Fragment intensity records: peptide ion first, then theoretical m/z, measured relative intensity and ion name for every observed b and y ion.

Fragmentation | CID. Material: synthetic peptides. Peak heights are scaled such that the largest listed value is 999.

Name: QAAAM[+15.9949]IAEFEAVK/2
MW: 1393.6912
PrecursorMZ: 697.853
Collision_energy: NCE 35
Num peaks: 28
200.10 60 b2
246.18 50 y2
271.14 160 b3
317.22 110 y3
342.18 80 b4
397.21 20 y7^2
446.26 180 y4
453.75 30 y8^2
489.21 110 b5
527.27 100 y9^2
562.79 40 y10^2
593.33 300 y5
598.30 200 y11^2
602.30 290 b6
633.82 90 y12^2
673.33 180 b7
722.37 380 y6
793.41 959 y7
802.38 140 b8
906.49 539 y8
949.44 120 b9
1053.53 549 y9
1078.49 130 b10
1124.57 490 y10
1149.52 80 b11
1195.60 999 y11
1248.59 270 b12
1266.64 20 y12

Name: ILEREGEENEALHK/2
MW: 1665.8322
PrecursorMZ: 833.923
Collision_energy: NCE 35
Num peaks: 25
284.17 50 y2
397.26 30 y3
468.29 70 y4
512.32 40 b4
597.34 20 y5
600.28 60 b10^2
635.80 80 b11^2
641.36 50 b5
656.32 80 y11^2
692.34 10 b12^2
698.38 30 b6
711.38 70 y6
720.84 30 y12^2
760.87 529 b13^2
777.38 20 y13^2
827.43 80 b7
840.42 20 y7
956.47 120 b8
1026.49 50 y9
1070.51 50 b9
1155.53 30 y10
1199.55 210 b10
1270.59 240 b11
1383.68 999 b12
1520.73 60 b13

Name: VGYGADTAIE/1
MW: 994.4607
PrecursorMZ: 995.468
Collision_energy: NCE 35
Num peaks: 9
448.22 20 b5
563.25 120 b6
619.29 20 y6
664.29 90 b7
676.31 40 y7
735.33 500 b8
839.38 70 y8
848.41 999 b9
896.40 10 y9

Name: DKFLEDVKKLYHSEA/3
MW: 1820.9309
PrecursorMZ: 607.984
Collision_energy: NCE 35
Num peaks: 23
244.13 30 b2
306.13 20 y3
374.68 20 b6^2
391.20 40 b3
424.22 20 y7^2
443.19 40 y4
488.26 40 b8^2
504.28 30 b4
537.80 350 y9^2
552.31 50 b9^2
595.31 70 y10^2
633.32 50 b5
659.84 60 y11^2
690.38 40 b11^2
716.38 240 y12^2
719.34 40 y6
748.35 190 b6
758.91 140 b12^2
789.91 999 y13^2
802.43 90 b13^2
847.43 90 y7
866.95 40 b14^2
975.53 20 y8

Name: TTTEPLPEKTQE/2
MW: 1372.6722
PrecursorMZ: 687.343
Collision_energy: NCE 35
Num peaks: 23
203.10 20 b2
276.12 20 y2
366.18 20 y6^2
377.17 30 y3
433.19 160 b4
471.25 160 y8^2
505.26 70 y4
530.25 10 b5
535.77 20 y9^2
549.79 20 b10^2
586.30 50 y10^2
613.82 230 b11^2
634.30 20 y5
643.33 260 b6
731.36 679 y6
844.44 40 y7
869.43 60 b8
941.49 999 y8
997.52 80 b9
1070.54 50 y9
1098.57 100 b10
1171.58 60 y10
1226.63 30 b11

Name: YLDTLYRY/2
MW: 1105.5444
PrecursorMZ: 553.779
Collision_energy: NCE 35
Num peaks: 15
182.08 150 y1
277.15 300 b2
338.18 260 y2
392.18 190 b3
463.24 579 b7^2
472.25 20 y7^2
493.23 160 b4
501.25 569 y3
606.31 250 b5
614.33 370 y4
715.38 210 y5
769.38 90 b6
830.40 999 y6
925.48 350 b7
943.49 40 y7

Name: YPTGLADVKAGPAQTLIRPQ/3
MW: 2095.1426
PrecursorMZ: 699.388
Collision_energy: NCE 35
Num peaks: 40
244.13 40 y2
261.12 50 b2
362.17 40 b3
400.23 90 y3
419.19 40 b4
508.77 20 b10^2
512.30 70 y9^2
513.31 250 y4
532.28 90 b5
537.28 40 b11^2
540.81 20 y10^2
576.33 30 y11^2
585.81 20 b12^2
603.31 90 b6
621.33 20 b13^2
626.40 140 y5
640.38 170 y12^2
685.36 50 b14^2
689.91 230 y13^2
718.34 110 b7
727.45 300 y6
735.88 20 b15^2
747.43 390 y14^2
782.94 869 y15^2
792.43 50 b16^2
817.41 50 b8
839.49 250 y16^2
848.97 10 b17^2
855.50 120 y7
868.00 689 y17^2
918.52 999 y18^2
926.54 90 y8
945.50 30 b9
967.05 90 y19^2
1016.54 30 b10
1023.59 70 y9
1073.56 40 b11
1080.62 130 y10
1151.65 100 y11
1279.75 20 y12

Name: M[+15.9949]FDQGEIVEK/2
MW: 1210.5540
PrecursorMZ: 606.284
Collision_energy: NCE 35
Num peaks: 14
276.16 500 y2
295.11 375 b2
375.22 624 y3
410.14 250 b3
488.31 375 y4
532.77 125 y9^2
538.20 250 b4
674.37 624 y6
724.26 125 b6
802.43 375 y7
837.34 250 b7
917.46 999 y8
936.41 250 b8
1065.46 749 b9

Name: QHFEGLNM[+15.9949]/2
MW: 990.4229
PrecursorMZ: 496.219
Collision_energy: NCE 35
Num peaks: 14
166.05 270 y1
266.12 50 b2
280.10 839 y2
356.67 10 b6^2
393.18 60 y3
413.19 140 b3
432.19 60 y7^2
450.20 210 y4
542.24 170 b4
579.24 60 y5
599.26 50 b5
712.34 999 b6
726.31 80 y6
826.38 490 b7

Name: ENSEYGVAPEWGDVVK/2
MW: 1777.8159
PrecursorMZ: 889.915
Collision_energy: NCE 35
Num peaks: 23
460.17 20 b4
517.30 40 y5
578.80 10 y11^2
623.23 30 b5
680.25 20 b6
703.38 50 y6
724.86 30 y13^2
768.37 30 y14^2
779.32 160 b7
825.39 20 y15^2
832.42 180 y7
850.36 200 b8
929.47 889 y8
1000.51 999 y9
1076.45 30 b10
1099.58 80 y10
1156.60 290 y11
1262.53 30 b11
1319.55 140 b12
1448.71 20 y13
1533.65 20 b14
1535.74 20 y14
1632.72 30 b15